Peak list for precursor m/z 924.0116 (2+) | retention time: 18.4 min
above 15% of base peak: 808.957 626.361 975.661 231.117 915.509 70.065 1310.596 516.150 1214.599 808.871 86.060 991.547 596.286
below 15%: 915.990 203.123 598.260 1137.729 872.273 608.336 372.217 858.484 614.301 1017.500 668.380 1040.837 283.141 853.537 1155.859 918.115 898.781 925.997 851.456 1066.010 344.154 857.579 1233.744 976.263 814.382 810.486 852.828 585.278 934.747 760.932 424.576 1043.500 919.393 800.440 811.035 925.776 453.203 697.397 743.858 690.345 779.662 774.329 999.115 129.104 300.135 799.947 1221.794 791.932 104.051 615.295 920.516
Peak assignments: y5 = 626.361 | y6 = 697.397 | y7 = 810.486 | y11 = 1233.744 | y15²⁺ = 808.957 | y16²⁺ = 858.484 | b2 = 231.117 | b6 = 614.301 | y1-H2O = 129.104 | y15-H2O²⁺ = 799.947 | y15-NH3²⁺ = 800.440 | b6-H2O = 596.286 | a2 = 203.123 | precursor-NH3²⁺ = 915.509 | internal PAN = 283.141 | imm. P = 70.065 | imm. M = 104.051
Best hit: MVPANTPVQVIAPPERK (fairly confident, 90%)
Elemental formula: C82H139N23O23S; Monoisotopic mass: 1846.0135 Da; Precursor mass error: -2.6 ppm; Explained intensity: 39%; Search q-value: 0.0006; Neutral mass: 1846.009 Da; Order not shown by the fragments: P3-T6, P7-V10, P13-K17

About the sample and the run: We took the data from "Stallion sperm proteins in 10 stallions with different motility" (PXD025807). The sample is from Equus caballus. Conditions of this sample: material: spermatozoa; method: reversed-phase UHPLC, positive ESI, Q-TOF, auto MS/MS, label-free. Digestion protease: trypsin. MS/MS fragmentation: CID.